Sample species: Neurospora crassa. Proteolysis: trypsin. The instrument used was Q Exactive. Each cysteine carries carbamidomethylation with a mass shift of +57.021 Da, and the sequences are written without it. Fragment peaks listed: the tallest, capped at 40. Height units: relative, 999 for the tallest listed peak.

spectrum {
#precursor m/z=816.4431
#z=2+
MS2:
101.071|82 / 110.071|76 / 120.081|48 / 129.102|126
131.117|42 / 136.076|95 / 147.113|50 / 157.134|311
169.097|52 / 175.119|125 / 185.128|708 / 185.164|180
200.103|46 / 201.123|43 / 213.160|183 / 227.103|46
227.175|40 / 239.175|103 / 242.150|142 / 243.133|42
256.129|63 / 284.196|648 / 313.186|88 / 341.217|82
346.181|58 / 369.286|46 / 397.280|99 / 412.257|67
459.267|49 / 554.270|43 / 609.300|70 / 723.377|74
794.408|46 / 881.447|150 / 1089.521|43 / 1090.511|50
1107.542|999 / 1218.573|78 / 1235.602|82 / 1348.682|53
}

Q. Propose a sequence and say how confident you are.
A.
* AIVLQPESATYLGNR (confidence 0.99)

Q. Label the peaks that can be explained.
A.
101.071	immonium Q
136.076	immonium Y
157.134	a2
175.119	y1
185.128	b2
185.164	internal IV-CO
213.160	internal IV
227.103	internal PE
242.150	internal LQ
284.196	b3
341.217	internal VLQ
346.181	y3
369.286	a4
397.280	b4
459.267	y4
554.270	y10²⁺
609.300	y11-H2O²⁺
723.377	y6
794.408	y7
881.447	y8
1089.521	y10-H2O
1090.511	y10-NH3
1107.542	y10
1218.573	y11-NH3
1235.602	y11
1348.682	y12